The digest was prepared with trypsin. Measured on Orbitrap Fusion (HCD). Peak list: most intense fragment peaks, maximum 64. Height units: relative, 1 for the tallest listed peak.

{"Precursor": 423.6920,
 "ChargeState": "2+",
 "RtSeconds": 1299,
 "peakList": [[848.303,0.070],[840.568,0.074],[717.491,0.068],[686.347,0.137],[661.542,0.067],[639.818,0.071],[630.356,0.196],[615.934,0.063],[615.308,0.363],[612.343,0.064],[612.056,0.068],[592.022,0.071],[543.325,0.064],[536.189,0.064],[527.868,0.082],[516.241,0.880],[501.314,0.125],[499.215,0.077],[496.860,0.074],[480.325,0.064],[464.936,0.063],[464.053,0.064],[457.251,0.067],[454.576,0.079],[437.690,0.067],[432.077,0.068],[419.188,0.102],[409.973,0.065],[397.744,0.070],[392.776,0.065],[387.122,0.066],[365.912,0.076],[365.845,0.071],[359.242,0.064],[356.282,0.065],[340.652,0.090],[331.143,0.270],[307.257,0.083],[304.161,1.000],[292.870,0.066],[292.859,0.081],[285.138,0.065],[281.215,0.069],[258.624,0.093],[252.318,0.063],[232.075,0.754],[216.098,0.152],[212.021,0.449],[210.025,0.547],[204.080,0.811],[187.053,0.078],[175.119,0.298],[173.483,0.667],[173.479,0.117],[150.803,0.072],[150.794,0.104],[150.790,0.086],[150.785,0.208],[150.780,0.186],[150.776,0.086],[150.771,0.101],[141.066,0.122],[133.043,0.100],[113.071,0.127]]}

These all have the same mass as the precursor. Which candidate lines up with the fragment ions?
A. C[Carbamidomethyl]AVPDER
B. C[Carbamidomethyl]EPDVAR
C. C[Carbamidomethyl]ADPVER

Chosen: A (C[Carbamidomethyl]AVPDER).

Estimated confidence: 0.99
Fragment ions: 133.043 is a1, 175.119 is y1, 204.080 is a2, 232.075 is b2, 258.624 is y4(2+), 304.161 is y2, 331.143 is b3, 419.188 is y3, 499.215 is y4-NH3, 516.241 is y4, 615.308 is y5, 686.347 is y6